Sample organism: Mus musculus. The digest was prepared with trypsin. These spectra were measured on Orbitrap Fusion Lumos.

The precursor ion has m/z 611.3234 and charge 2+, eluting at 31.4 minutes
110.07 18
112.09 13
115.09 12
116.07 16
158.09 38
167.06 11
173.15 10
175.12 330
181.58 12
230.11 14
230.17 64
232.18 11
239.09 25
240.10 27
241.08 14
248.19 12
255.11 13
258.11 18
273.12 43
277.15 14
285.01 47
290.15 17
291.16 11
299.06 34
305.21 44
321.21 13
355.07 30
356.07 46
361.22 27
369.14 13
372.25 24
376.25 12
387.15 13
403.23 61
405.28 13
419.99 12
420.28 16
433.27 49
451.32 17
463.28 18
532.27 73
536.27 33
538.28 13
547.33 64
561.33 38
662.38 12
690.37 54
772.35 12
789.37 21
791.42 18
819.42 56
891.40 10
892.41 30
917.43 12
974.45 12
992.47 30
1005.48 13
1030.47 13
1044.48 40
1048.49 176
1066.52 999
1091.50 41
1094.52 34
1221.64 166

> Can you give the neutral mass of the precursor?
1220.632 Da = 2 × (m/z − 1.00728).

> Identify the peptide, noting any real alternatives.
1. (+304.21)-QQEELDR	near certain, 99%

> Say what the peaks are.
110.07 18 n/a
112.09 13 imm(R-NH3)
115.09 12 n/a
116.07 16 n/a
158.09 38 y1-NH3
167.06 11 n/a
173.15 10 n/a
175.12 330 y1
181.58 12 n/a
230.11 14 n/a
230.17 64 n/a
232.18 11 n/a
239.09 25 n/a
240.10 27 n/a
241.08 14 n/a
248.19 12 n/a
255.11 13 n/a
258.11 18 n/a
273.12 43 y2-NH3
277.15 14 n/a
285.01 47 n/a
290.15 17 y2
291.16 11 n/a
299.06 34 n/a
305.21 44 whole tag
321.21 13 n/a
355.07 30 n/a
356.07 46 n/a
361.22 27 n/a
369.14 13 int(QEE-H2O)
372.25 24 n/a
376.25 12 n/a
387.15 13 int(QEE)
403.23 61 y3
405.28 13 a1
419.99 12 n/a
420.28 16 n/a
433.27 49 b1
451.32 17 n/a
463.28 18 n/a
532.27 73 y4
536.27 33 n/a
538.28 13 n/a
547.33 64 n/a
561.33 38 b2
662.38 12 a3
690.37 54 b3
772.35 12 y6-NH3
789.37 21 y6
791.42 18 a4
819.42 56 b4
891.40 10 n/a
892.41 30 n/a
917.43 12 n/a
974.45 12 n/a
992.47 30 n/a
1005.48 13 n/a
1030.47 13 n/a
1044.48 40 n/a
1048.49 176 n/a
1066.52 999 n/a
1091.50 41 n/a
1094.52 34 n/a
1221.64 166 precursor

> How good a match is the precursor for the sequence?
Theoretical m/z = 611.3234, thus error = +0.1 ppm.

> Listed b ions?
b1, b2, b3 and b4.

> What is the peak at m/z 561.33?
m/z 561.33: b2, the first 2 residues (QQ), charge 1+.